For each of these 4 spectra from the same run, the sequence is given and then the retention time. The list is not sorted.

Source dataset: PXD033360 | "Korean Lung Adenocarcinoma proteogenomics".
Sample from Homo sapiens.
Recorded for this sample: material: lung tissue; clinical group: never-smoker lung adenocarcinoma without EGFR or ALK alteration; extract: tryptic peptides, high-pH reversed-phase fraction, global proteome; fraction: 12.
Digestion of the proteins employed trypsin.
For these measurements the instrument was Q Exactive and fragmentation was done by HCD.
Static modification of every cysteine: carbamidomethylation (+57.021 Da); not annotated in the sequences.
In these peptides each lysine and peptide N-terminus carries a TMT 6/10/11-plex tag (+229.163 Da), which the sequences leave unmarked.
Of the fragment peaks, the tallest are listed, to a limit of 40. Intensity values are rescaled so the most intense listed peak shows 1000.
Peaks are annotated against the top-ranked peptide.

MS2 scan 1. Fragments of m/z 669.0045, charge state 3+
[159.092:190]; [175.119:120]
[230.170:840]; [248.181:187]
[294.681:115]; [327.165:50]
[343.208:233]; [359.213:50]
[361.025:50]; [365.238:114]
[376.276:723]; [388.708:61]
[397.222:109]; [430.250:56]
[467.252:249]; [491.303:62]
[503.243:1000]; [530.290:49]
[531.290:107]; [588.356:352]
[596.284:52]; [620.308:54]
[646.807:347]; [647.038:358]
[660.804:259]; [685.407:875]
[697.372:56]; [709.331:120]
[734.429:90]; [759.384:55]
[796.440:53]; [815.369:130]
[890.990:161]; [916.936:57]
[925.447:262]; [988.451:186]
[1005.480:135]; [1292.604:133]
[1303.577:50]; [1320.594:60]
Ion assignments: 159.092: imm(W); 230.170: whole tag; 294.681: y3(2+); 343.208: y4(2+); 376.276: y1; 388.708: b5(2+); 491.303: y2; 503.243: b7(2+); 588.356: y3; 596.284: b8(2+); 620.308: b4; 660.804: b9(2+); 685.407: y4; 709.331: b10(2+); 759.384: b5-NH3; 796.440: y5-H2O; 815.369: b12(2+); 988.451: b7-NH3; 1005.480: b7; 1292.604: a9; 1303.577: b9-NH3; 1320.594: b9
ID: SSSERNDWEPPDK (99%)
RT (min): 86.4

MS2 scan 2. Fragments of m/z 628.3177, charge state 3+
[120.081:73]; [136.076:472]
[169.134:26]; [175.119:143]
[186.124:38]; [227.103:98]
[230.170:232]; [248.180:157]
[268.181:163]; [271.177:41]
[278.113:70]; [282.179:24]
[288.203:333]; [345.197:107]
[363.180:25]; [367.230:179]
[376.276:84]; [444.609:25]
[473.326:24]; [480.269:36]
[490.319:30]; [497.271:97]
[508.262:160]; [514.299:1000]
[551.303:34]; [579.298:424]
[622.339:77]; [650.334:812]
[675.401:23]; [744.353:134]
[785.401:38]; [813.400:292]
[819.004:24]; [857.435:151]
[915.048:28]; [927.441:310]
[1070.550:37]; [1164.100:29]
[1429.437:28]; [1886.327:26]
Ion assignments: 136.076: imm(Y); 175.119: y1; 227.103: internal PE; 230.170: whole tag; 271.177: y2-NH3; 278.113: internal YN; 288.203: y2; 345.197: b1; 480.269: a2; 497.271: y4-NH3; 508.262: b2; 514.299: y4; 551.303: a3; 579.298: b3; 622.339: a4; 650.334: b4; 744.353: y6; 785.401: a5; 813.400: b5; 857.435: y7; 927.441: b6; 1070.550: y9
ID: DYAAYNVLDDPELR (99%)
RT (min): 146.5

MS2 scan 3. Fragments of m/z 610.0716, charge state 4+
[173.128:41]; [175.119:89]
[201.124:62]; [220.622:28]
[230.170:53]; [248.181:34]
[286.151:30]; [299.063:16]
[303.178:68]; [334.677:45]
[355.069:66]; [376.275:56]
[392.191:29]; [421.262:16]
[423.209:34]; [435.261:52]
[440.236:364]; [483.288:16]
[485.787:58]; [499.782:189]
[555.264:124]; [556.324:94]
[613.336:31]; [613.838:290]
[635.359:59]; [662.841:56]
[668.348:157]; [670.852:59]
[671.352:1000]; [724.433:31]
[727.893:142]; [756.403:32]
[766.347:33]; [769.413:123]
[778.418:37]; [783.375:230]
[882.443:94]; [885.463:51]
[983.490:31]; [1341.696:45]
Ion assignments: 173.128: internal TV-CO; 175.119: y1; 201.124: internal TV; 220.622: y3(2+); 230.170: whole tag; 286.151: y2-NH3; 303.178: y2; 334.677: y5(2+); 392.191: y6(2+); 423.209: y3-NH3; 435.261: b5(2+); 440.236: y3; 483.288: b2-NH3; 499.782: b6(2+); 555.264: y4; 556.324: b7(2+); 613.838: b8(2+); 662.841: b9-NH3(2+); 668.348: y5; 671.352: b9(2+); 724.433: b4-NH3; 727.893: b10(2+); 766.347: y6-NH3; 769.413: b11-H2O(2+); 778.418: b11(2+); 783.375: y6; 882.443: y7; 885.463: b13(2+); 983.490: y8; 1341.696: b9
ID: NRLQQELDDLTVDLDHQR (99%)
RT (min): 143.4

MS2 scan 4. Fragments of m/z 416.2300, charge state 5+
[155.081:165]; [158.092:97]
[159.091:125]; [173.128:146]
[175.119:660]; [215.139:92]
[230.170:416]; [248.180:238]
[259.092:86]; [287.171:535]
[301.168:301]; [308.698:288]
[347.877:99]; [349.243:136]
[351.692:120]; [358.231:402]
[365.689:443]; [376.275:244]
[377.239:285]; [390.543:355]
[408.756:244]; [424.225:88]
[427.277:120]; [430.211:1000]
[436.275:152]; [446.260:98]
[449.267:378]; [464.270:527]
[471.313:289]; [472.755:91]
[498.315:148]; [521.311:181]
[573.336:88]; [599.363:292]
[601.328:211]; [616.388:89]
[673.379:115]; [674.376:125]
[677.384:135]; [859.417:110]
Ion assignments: 158.092: y1-NH3; 175.119: y1; 230.170: whole tag; 259.092: internal EE; 301.168: b3(2+); 308.698: y5(2+); 349.243: a1; 358.231: y6(2+); 365.689: b4(2+); 377.239: b1; 408.756: y7(2+); 427.277: y3-NH3; 430.211: b5(2+); 436.275: a2; 446.260: b2-H2O; 464.270: b2; 498.315: y4-NH3; 573.336: a3; 599.363: y5-NH3; 601.328: b3; 616.388: y5; 674.376: y12(2+); 859.417: b5
ID: FSHEEIAM(+15.99)ATVTALRR (90%)
RT (min): 91.4